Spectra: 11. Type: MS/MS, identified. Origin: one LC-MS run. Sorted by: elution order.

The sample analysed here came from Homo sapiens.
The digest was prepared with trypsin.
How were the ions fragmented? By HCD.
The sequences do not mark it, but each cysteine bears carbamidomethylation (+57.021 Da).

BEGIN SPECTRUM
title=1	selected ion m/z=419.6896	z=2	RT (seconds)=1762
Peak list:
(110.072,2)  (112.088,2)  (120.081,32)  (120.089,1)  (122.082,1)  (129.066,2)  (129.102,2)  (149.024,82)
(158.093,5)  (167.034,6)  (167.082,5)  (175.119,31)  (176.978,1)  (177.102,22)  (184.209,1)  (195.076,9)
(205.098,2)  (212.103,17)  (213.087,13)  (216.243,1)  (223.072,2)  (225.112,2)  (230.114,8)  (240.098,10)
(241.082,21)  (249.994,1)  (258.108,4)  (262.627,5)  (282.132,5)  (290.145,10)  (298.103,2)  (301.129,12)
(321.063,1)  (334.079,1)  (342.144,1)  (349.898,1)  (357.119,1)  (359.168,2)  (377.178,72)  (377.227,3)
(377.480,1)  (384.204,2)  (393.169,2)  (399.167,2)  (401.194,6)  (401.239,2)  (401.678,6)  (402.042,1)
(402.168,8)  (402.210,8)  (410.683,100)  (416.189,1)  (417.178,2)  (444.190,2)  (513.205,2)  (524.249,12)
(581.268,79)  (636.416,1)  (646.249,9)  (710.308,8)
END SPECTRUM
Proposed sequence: QEGFSDR, 99%
Source protein: Apoptosis-inducing factor 3 (AIFM3, Q96NN9)
Interpreted peaks: 410.683 = parent-H2O++; 581.268 = y5; 377.178 = y3; 120.081 = immonium F; 175.119 = y1; 177.102 = GF-CO internal; 241.082 = b2-NH3; 524.249 = y4; 290.145 = y2; 240.098 = b2-H2O; 646.249 = b6-H2O; 710.308 = y6; 230.114 = a2; 158.093 = y1-NH3; 262.627 = y4++; 282.132 = y5-H2O++; 258.108 = b2; 205.098 = GF internal; 359.168 = y3-H2O; 298.103 = b3-NH3; 444.190 = b4-H2O; 112.088 = immonium R-NH3

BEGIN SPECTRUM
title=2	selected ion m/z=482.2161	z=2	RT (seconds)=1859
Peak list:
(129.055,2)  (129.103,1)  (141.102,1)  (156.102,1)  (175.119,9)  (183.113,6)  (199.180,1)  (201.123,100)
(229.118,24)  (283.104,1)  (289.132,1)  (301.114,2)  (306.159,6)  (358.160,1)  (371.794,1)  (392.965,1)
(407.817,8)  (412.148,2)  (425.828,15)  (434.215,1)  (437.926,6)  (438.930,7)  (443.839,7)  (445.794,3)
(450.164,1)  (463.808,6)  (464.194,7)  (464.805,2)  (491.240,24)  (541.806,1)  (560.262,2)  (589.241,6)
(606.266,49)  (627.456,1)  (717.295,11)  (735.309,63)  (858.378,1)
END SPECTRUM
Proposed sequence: DLEN[Deamidated]GQMR, 99%
Source protein: Apoptosis-inducing factor 3 (AIFM3, Q96NN9)
Interpreted peaks: 201.123 = a2; 735.309 = y6; 606.266 = y5; 229.118 = b2; 491.240 = y4; 717.295 = y6-H2O; 175.119 = y1; 306.159 = y2; 589.241 = y5-NH3; 301.114 = N[Deamidated]GQ internal; 434.215 = y3; 289.132 = y2-NH3; 358.160 = b3

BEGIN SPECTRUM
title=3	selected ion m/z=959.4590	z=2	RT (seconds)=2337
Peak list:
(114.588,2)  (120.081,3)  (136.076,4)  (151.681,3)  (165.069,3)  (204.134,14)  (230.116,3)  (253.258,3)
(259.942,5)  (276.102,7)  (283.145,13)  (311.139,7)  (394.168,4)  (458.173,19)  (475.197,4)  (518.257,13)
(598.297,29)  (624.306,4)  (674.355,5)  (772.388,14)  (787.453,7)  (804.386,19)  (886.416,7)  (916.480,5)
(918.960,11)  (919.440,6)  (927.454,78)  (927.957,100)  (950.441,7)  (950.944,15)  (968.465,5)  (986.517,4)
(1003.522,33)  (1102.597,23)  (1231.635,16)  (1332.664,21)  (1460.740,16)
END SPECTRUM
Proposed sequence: FYM[Oxidation]QTEVSELRGQEGK, 99%
Source protein: Apoptosis-inducing factor 3 (AIFM3, Q96NN9)
Interpreted peaks: 927.957 = parent-CH4SO++ iso1; 927.454 = parent-CH4SO++; 1003.522 = y9; 1102.597 = y10; 1332.664 = y12; 804.386 = y14++; 458.173 = b3; 1460.740 = y13; 1231.635 = y11; 950.944 = parent-NH3++; 204.134 = y2; 772.388 = y14-CH4SO++; 283.145 = a2; 518.257 = y5; 886.416 = b15++; 950.441 = parent-H2O++; 787.453 = y7; 276.102 = M[Oxidation]Q internal; 311.139 = b2; 916.480 = y8; 674.355 = y6; 136.076 = immonium Y; 120.081 = immonium F; 230.116 = QT internal

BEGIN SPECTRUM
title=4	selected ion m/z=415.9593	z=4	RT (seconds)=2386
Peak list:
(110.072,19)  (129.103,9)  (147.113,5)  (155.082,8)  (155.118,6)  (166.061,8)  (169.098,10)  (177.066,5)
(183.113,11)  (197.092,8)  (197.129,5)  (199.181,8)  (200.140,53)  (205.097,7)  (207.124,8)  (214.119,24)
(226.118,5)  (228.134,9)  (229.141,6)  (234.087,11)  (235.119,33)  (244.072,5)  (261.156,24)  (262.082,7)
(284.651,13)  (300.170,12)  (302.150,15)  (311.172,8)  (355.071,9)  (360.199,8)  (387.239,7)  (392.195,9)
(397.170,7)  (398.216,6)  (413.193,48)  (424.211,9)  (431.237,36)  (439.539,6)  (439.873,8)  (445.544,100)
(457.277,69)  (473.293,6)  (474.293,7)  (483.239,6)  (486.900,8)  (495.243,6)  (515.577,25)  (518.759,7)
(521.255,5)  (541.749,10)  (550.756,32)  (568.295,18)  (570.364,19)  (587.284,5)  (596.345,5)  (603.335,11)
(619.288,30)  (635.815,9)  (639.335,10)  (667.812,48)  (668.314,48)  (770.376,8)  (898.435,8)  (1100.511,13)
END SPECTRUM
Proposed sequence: VNIPHWQM[Oxidation]AHAQGR, 95%
Source protein: Apoptosis-inducing factor 3 (AIFM3, Q96NN9)
Interpreted peaks: 445.544 = y11+++; 200.140 = NI-CO internal; 668.314 = y11++ iso1; 413.193 = y10+++; 667.812 = y11++; 431.237 = y4; 235.119 = PH internal; 550.756 = y9++; 619.288 = y10++; 214.119 = b2; 110.072 = immonium H; 568.295 = y5; 1100.511 = y9; 284.651 = y5++; 639.335 = y6; 635.815 = y11-CH4SO++; 228.134 = NI internal; 207.124 = PH-CO internal; 360.199 = y3; 197.092 = b2-NH3; 518.759 = y9-CH4SO++; 483.239 = y12+++; 521.255 = y13+++; 587.284 = y10-CH4SO++

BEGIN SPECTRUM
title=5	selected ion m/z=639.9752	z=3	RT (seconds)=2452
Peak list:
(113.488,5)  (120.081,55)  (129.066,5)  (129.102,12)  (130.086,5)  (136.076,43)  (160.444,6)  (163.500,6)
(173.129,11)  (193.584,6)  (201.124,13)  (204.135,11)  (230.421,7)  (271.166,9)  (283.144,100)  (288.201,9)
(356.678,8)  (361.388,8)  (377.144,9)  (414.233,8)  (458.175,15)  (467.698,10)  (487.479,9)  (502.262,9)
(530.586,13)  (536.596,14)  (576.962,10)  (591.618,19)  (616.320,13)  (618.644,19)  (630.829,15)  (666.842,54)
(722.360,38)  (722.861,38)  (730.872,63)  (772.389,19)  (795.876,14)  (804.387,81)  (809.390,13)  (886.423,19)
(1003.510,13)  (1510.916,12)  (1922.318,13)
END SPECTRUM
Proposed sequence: FYM[Oxidation]QTEVSELRGQEGK, 90%
Source protein: Apoptosis-inducing factor 3 (AIFM3, Q96NN9)
Interpreted peaks: 283.144 = a2; 804.387 = y14++; 730.872 = y13++; 120.081 = immonium F; 666.842 = y12++; 136.076 = immonium Y; 722.360 = y13-NH3++; 722.861 = y13-NH3++ iso1; 618.644 = parent-CH4SO+++; 772.389 = y14-CH4SO++; 458.175 = b3; 795.876 = y14-NH3++; 536.596 = y14+++; 616.320 = y11++; 1003.510 = y9; 129.102 = y1-H2O; 204.135 = y2; 502.262 = y9++; 130.086 = y1-NH3

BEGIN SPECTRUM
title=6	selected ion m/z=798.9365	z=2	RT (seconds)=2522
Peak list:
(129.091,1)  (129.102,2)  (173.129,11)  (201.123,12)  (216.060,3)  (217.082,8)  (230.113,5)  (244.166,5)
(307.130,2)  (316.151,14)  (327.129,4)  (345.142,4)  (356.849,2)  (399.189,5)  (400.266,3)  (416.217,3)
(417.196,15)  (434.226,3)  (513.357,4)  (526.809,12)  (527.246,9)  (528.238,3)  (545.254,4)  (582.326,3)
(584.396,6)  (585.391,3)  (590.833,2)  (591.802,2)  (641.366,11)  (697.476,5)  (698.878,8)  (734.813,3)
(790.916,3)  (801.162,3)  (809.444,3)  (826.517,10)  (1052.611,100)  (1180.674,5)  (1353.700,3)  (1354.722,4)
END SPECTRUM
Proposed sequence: SLDTQPEQ[Deamidated]LALRPK, 99%
Source protein: Apoptosis-inducing factor 3 (AIFM3, Q96NN9)
Interpreted peaks: 1052.611 = y9; 417.196 = b4; 316.151 = b3; 526.809 = y9++; 201.123 = b2; 173.129 = a2; 641.366 = y11++; 826.517 = y7; 527.246 = b5-H2O; 217.082 = DT internal; 698.878 = y12++; 584.396 = y5; 244.166 = y2; 230.113 = TQ internal; 1180.674 = y10; 399.189 = b4-H2O; 697.476 = y6; 345.142 = DTQ internal; 327.129 = DTQ-H2O internal; 545.254 = b5; 513.357 = y4; 400.266 = y3; 582.326 = y10-NH3++; 528.238 = b5-NH3; 1353.700 = b12; 129.102 = y1-H2O; 590.833 = y10++

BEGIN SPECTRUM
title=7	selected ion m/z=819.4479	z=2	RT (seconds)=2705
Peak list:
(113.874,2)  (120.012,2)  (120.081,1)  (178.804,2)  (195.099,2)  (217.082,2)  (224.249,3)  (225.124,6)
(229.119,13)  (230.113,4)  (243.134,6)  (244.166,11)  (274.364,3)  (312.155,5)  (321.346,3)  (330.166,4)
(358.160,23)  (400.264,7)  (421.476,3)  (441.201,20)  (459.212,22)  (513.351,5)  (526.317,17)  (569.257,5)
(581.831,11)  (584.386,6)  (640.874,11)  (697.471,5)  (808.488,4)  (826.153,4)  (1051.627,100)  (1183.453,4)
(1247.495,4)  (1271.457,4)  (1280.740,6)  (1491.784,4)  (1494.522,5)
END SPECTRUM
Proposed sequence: [Acetyl]-SLDTQPEQLALRPK, 99%
Source protein: Apoptosis-inducing factor 3 (AIFM3, Q96NN9)
Interpreted peaks: 1051.627 = y9; 358.160 = b3; 459.212 = b4; 441.201 = b4-H2O; 526.317 = y9++; 229.119 = LD internal; 244.166 = y2; 640.874 = y11++; 581.831 = y10-NH3++; 400.264 = y3; 584.386 = y5; 243.134 = b2; 1280.740 = y11; 225.124 = b2-H2O; 569.257 = b5-H2O; 697.471 = y6; 513.351 = y4; 330.166 = a3; 230.113 = TQ internal; 1491.784 = b13; 217.082 = DT internal

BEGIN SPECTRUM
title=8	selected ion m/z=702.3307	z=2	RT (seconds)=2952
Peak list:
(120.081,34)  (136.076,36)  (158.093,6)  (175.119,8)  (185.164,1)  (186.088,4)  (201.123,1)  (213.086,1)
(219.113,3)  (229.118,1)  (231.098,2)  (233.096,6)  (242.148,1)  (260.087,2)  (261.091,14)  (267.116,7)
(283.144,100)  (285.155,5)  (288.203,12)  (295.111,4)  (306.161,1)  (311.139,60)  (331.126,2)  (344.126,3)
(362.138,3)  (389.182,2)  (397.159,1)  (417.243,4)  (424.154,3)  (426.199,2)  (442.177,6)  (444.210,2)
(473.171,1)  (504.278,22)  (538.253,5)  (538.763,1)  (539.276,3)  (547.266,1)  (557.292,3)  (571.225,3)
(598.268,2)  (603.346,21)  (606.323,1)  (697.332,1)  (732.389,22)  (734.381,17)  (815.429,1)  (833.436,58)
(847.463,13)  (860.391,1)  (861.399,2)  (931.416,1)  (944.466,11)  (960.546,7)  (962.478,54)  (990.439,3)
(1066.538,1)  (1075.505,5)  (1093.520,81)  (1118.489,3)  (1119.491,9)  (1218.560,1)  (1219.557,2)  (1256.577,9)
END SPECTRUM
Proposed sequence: FYMQ[Deamidated]TEVSELR, 99%
Source protein: Apoptosis-inducing factor 3 (AIFM3, Q96NN9)
Interpreted peaks: 283.144 = a2; 1093.520 = y9; 311.139 = b2; 833.436 = y7; 962.478 = y8; 136.076 = immonium Y; 120.081 = immonium F; 732.389 = y6; 504.278 = y4; 603.346 = y5; 261.091 = MQ[Deamidated] internal; 288.203 = y2; 944.466 = y8-H2O; 1256.577 = y10; 175.119 = y1; 267.116 = YM-CO internal; 442.177 = b3; 233.096 = MQ[Deamidated]-CO internal; 158.093 = y1-NH3; 538.253 = y9-H2O++; 1075.505 = y9-H2O; 295.111 = YM internal; 417.243 = y3; 424.154 = YMQ[Deamidated] internal; 362.138 = MQ[Deamidated]T internal; 344.126 = MQ[Deamidated]T-H2O internal; 571.225 = b4; 231.098 = Q[Deamidated]T internal; 229.118 = EV internal; 547.266 = y9++; 201.123 = EV-CO internal; 815.429 = y7-H2O; 213.086 = Q[Deamidated]T-H2O internal

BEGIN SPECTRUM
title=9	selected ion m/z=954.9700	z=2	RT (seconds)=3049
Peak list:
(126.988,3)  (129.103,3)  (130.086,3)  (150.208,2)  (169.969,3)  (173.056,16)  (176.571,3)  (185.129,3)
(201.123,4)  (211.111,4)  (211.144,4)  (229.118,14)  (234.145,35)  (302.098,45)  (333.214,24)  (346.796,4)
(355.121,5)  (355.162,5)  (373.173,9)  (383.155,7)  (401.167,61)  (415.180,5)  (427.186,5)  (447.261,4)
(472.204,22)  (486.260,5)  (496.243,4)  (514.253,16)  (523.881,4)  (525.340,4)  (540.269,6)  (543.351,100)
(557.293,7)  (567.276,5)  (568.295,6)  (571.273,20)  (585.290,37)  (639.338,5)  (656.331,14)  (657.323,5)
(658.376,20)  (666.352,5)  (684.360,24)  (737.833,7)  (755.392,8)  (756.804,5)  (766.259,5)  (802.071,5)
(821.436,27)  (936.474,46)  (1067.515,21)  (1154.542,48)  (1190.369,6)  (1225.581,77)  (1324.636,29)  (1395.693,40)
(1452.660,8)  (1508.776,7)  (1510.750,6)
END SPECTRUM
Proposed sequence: GDEVIAVASMN[Deamidated]YDPIVSK, 99%
Source protein: Apoptosis-inducing factor 3 (AIFM3, Q96NN9)
Interpreted peaks: 543.351 = y5; 1225.581 = y11; 401.167 = b4; 1154.542 = y10; 936.474 = y8; 302.098 = b3; 1395.693 = y13; 585.290 = b6; 234.145 = y2; 1324.636 = y12; 821.436 = y7; 684.360 = b7; 333.214 = y3; 1067.515 = y9; 658.376 = y6; 173.056 = b2; 514.253 = b5; 229.118 = EV internal; 373.173 = a4; 755.392 = b8; 557.293 = a6; 383.155 = b4-H2O; 1508.776 = y14; 666.352 = b7-H2O; 486.260 = a5; 567.276 = b6-H2O; 525.340 = y5-H2O; 496.243 = b5-H2O; 211.144 = PI internal; 201.123 = EV-CO internal; 185.129 = IA internal; 130.086 = y1-NH3; 129.103 = y1-H2O

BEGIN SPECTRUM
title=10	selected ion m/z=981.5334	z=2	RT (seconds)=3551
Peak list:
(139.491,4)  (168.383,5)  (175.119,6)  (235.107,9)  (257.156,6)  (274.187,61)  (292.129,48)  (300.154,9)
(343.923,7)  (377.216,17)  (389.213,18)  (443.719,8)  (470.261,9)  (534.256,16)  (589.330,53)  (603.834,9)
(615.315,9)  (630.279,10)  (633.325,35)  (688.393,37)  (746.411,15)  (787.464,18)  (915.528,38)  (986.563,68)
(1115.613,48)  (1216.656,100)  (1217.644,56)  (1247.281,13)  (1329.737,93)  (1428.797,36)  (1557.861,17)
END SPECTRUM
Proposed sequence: AYGIEVLTEAQVVTVDVR, 99%
Source protein: Apoptosis-inducing factor 3 (AIFM3, Q96NN9)
Interpreted peaks: 1216.656 = y11; 1329.737 = y12; 986.563 = y9; 274.187 = y2; 589.330 = y5; 292.129 = b3; 1115.613 = y10; 915.528 = y8; 688.393 = y6; 1428.797 = y13; 633.325 = b6; 389.213 = y3; 787.464 = y7; 1557.861 = y14; 534.256 = b5; 746.411 = b7; 615.315 = b6-H2O; 235.107 = b2; 300.154 = GIE internal; 257.156 = y2-NH3; 175.119 = y1

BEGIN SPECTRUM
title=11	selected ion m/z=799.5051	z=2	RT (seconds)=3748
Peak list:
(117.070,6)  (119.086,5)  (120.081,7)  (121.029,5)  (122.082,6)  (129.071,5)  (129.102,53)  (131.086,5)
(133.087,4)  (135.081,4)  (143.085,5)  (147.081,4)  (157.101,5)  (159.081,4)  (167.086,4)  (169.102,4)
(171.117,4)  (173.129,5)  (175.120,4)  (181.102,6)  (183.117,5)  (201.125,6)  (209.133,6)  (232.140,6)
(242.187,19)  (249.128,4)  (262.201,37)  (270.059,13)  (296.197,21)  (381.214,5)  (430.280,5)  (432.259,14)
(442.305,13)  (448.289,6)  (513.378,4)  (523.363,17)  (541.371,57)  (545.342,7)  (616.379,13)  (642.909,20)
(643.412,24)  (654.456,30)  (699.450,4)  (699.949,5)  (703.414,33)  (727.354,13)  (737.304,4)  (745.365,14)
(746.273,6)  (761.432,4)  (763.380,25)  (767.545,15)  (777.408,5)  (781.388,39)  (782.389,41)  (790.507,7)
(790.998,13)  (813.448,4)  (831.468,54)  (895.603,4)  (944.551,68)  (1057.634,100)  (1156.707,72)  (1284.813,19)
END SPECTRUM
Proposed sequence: LSIKVLLQSALSLGR, 99%
Source protein: RUN and FYVE domain-containing protein 1 (RUFY1, Q96T51)
Interpreted peaks: 1057.634 = y10; 1156.707 = y11; 944.551 = y9; 541.371 = b5; 831.468 = y8; 703.414 = y7; 654.456 = b6; 643.412 = y12++ iso1; 296.197 = b3-H2O; 642.909 = y12++; 1284.813 = y12; 242.187 = IK internal; 523.363 = b5-H2O; 767.545 = b7; 432.259 = y4; 616.379 = y6; 442.305 = b4; 790.998 = parent-NH3++; 545.342 = y5; 790.507 = parent-H2O++; 201.125 = b2; 232.140 = y2; 699.949 = y13++ iso1; 183.117 = b2-H2O; 173.129 = a2; 699.450 = y13++; 895.603 = b8; 513.378 = a5; 175.120 = y1